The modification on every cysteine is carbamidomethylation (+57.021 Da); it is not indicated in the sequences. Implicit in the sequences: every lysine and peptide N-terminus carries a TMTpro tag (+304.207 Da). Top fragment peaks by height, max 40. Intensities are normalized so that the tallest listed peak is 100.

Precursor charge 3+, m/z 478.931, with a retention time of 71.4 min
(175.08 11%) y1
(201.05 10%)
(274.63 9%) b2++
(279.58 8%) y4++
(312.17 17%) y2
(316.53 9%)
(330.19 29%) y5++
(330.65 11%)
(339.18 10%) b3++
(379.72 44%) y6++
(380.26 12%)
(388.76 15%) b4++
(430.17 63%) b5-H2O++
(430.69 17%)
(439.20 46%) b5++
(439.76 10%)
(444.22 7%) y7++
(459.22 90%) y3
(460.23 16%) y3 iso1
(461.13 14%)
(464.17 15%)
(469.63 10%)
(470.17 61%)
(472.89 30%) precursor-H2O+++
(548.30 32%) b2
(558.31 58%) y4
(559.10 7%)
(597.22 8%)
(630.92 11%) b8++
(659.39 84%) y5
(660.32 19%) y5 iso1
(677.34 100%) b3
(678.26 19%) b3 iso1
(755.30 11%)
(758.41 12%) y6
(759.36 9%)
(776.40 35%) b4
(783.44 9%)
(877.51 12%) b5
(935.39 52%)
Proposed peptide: GWEVTVFHR
Certainty: 99%
PTMs: only the fixed ones; Chemical formula: C61[13C]7H100N16[15N]2O16; Monoisotopic mass: 1433.7740 Da; Bonds covered: 7 of 8; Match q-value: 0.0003; Measured neutral mass: 1433.771 Da; Residues whose order the peaks leave open: G1-W2

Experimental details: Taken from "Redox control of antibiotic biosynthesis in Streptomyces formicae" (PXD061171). The sample is from Streptomyces formicae. Sample conditions: material: whole-cell biomass; medium: SFM agar; time: 5 days growth. Proteins were cut into peptides with trypsin. Mass spectrometer: Orbitrap Eclipse. Fragmentation method: CID. Low-resolution MS/MS; allow 0.5 m/z on fragment masses.